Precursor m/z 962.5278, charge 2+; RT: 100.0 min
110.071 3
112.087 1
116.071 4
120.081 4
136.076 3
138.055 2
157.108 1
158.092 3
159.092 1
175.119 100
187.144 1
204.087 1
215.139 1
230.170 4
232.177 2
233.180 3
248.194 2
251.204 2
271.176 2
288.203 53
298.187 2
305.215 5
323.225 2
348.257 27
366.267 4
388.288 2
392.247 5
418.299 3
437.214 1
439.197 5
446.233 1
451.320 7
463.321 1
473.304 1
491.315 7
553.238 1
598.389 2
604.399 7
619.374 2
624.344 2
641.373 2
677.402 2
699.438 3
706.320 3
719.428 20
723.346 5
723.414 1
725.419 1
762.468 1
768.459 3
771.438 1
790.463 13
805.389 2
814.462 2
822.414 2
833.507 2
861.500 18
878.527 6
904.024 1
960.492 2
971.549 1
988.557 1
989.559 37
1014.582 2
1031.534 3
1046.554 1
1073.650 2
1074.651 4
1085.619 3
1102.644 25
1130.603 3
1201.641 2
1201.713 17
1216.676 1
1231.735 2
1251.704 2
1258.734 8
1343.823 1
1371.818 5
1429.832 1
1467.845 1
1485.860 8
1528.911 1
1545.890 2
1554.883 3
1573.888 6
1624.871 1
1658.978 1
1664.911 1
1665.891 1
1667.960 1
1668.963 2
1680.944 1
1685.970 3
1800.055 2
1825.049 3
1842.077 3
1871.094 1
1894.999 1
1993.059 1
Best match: [TMTpro]-SVLDAAQIVGLNC[Trioxidation]LR, 0.90
Formula: C75[13C]7H143N21[15N]2O27S
Error: -0.5 ppm
Intensity explained: 69%
Cleavages seen: 14 of 14
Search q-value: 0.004
Species: Rattus norvegicus
Neutral mass: 1923.041 Da
Assigned peaks:
112.087,immonium R-NH3
157.108,y1-H2O
158.092,y1-NH3
175.119,y1
271.176,y2-NH3
288.203,y2
305.215,tag ion
392.247,b1
439.197,y3
463.321,a2
473.304,b2-H2O
491.315,b2
553.238,y4
604.399,b3
706.320,y6-NH3
719.428,b4
723.346,y6
762.468,a5
790.463,b5
805.389,y7-NH3
822.414,y7
833.507,a6
861.500,b6
971.549,b7-H2O
989.559,b7
1074.651,a8
1085.619,b8-NH3
1102.644,b8
1201.713,b9
1258.734,b10
1343.823,a11
1371.818,b11
1467.845,b12-H2O
1485.860,b12

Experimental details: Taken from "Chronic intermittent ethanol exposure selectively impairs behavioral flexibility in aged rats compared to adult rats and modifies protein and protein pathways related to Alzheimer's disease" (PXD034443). Organism of origin: Rattus norvegicus. Recorded for this sample: material: hippocampus; time: aged (70 weeks old at start); tmt mix: ethanol gavage and water gavage rats; fraction: 8. Protease for the digest: trypsin. The mass spectrometer was Q Exactive HF.